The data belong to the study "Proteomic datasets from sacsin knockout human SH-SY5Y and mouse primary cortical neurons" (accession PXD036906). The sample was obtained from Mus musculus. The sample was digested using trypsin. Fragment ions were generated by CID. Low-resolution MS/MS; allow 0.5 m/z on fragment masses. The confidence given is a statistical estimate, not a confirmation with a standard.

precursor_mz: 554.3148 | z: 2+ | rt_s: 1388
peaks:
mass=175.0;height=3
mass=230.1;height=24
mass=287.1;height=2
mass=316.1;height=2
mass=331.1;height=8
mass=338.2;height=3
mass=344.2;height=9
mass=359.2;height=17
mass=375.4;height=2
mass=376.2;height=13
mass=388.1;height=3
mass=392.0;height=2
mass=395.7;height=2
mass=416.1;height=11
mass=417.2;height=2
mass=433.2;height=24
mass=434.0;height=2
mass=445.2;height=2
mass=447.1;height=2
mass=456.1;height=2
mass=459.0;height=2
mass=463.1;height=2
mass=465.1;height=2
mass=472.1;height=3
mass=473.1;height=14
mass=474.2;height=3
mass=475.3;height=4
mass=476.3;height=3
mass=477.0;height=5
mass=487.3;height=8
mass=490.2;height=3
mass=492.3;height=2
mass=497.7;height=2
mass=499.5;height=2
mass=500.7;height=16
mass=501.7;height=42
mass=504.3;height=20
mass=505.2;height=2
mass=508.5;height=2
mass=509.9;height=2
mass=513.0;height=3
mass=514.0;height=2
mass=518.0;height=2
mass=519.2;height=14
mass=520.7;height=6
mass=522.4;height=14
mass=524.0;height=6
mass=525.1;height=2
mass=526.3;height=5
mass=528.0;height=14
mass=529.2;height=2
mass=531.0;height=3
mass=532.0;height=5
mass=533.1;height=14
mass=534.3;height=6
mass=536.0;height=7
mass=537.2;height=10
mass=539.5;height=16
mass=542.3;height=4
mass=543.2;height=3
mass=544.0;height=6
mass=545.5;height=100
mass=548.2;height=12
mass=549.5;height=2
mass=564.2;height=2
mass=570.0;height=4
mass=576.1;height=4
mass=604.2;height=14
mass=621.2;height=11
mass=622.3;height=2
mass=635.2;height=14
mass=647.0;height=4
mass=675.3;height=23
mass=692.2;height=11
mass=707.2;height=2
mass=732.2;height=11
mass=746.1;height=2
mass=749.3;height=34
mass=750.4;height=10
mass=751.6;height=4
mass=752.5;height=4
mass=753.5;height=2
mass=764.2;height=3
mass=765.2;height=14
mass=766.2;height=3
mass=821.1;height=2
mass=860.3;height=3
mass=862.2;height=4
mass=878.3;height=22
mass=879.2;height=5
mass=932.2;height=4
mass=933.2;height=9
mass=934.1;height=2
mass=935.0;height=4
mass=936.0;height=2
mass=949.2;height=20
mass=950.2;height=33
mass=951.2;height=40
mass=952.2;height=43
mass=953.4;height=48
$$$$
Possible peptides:
  (tmt)-GEAGMGK(tmt) [95%]
PTMs: a TMT 6/10/11-plex tag on the N-terminus and a TMT 6/10/11-plex tag on K7
Backbone bonds with an ion: 4 of 6
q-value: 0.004
Source protein: [F-actin]-monooxygenase MICAL3 (Mical3, Q8CJ19)
Organism: Mus musculus
Neutral mass: 1106.615 Da
Peak assignments: 359.2: y1-NH3, 376.2: y1, 388.1: a2, 416.1: b2, 417.2: b2 13C, 433.2: y2, 434.0: y2 13C, 487.3: b3, 526.3: b4-H2O, 545.5: parent-H2O 2+, 604.2: y4-NH3, 621.2: y4, 622.3: y4 13C, 675.3: b5, 692.2: y5, 732.2: b6